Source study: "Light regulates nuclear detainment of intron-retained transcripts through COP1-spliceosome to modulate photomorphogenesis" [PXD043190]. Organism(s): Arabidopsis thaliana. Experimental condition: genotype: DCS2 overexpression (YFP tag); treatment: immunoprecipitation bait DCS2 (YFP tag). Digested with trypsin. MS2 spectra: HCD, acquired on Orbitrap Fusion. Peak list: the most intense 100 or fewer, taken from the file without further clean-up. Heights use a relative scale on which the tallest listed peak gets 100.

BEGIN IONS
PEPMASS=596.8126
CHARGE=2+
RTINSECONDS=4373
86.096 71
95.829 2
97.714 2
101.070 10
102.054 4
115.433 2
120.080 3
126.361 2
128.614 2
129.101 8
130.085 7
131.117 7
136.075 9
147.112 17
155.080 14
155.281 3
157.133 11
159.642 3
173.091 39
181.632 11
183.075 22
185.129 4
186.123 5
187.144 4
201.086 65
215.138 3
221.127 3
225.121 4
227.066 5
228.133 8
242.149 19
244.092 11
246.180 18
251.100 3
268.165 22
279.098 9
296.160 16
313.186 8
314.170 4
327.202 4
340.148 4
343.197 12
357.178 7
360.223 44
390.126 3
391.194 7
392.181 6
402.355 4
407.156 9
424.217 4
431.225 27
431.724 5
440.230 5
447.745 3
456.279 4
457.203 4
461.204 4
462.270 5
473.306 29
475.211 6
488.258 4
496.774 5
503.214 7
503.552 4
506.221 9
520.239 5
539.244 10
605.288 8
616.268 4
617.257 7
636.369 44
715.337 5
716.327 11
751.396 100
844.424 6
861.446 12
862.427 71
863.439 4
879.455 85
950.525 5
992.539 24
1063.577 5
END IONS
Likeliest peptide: EAIQDYLNVK (prob. 99%)
Molecular formula: C53H85N13O18
Precursor mass error: -2.4 ppm
Matched intensity: 83%
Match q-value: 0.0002
Observed mass: 1191.611 Da
Peak labels: 86.096 imm. L/I, 101.070 imm. Q, 102.054 a1, 129.101 y1-18, 130.085 y1-17, 136.075 imm. Y, 147.112 y1, 157.133 int. AI-28, 173.091 a2, 183.075 b2-18, 185.129 int. AI, 201.086 b2, 228.133 int. LN, 242.149 int. IQ, 244.092 int. QD, 246.180 y2, 251.100 int. DY-28, 279.098 int. DY, 296.160 b3-18, 313.186 int. AIQ, 314.170 b3, 327.202 int. LNV, 343.197 y3-17, 357.178 int. IQD, 360.223 y3, 391.194 int. YLN, 392.181 int. DYL, 407.156 int. QDY, 424.217 b4-18, 431.225 y7-18^2, 431.724 y7-18^2+i, 440.230 y7^2, 456.279 y4-17, 473.306 y4, 488.258 y8-17^2, 496.774 y8^2, 506.221 int. DYLN, 520.239 int. IQDY, 539.244 b5-18, 636.369 y5, 751.396 y6, 861.446 y7-18, 862.427 y7-17, 879.455 y7, 992.539 y8, 1063.577 y9